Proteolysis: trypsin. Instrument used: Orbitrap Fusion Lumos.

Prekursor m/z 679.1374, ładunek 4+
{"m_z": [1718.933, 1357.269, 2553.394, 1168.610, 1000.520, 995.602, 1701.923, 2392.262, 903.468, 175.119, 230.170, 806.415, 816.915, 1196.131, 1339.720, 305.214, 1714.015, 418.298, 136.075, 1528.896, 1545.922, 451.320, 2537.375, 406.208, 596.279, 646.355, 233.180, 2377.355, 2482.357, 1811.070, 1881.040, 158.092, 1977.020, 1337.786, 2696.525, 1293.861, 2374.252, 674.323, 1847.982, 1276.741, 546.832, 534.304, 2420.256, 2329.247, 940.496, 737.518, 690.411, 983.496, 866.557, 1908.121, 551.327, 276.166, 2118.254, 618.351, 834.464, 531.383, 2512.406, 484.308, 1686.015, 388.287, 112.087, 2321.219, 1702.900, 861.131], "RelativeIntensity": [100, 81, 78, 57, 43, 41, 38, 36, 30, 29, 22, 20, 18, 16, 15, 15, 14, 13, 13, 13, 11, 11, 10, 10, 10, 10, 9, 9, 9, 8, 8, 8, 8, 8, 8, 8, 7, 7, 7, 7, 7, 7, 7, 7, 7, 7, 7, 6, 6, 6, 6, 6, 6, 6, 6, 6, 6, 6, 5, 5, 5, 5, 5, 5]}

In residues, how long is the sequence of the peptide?
The peptide is 20 residues long.

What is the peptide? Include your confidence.
[TMTpro]-K[TMTpro]EEPPSLRPAPPPISGGGYR
Probability correct: 99%

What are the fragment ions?
112.087 is imm. R-17; 136.075 is imm. Y; 158.092 is y1-17; 175.119 is y1; 305.214 is intact tag; 546.832 is b4^2+; 551.327 is internal-PPSLR; 596.279 is y6; 737.518 is b1; 806.415 is y8; 866.557 is b2; 903.468 is y9; 983.496 is y10-17; 995.602 is b3; 1000.520 is y10; 1168.610 is y12; 1276.741 is b6; 1357.269 is precursor^2+; 1528.896 is b8-17; 1545.922 is b8; 1686.015 is a10; 1714.015 is b10; 1718.933 is y17; 1811.070 is b11; 1847.982 is y18; 1908.121 is b12; 1977.020 is y19; 2118.254 is b14

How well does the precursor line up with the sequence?
Compared with the calculated m/z (679.1375), the error amounts to -0.1 ppm.

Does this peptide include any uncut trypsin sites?
Yes, 1: after K1.

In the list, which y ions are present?
y1, y6, y8, y9, y10, y12, y17, y18 and y19.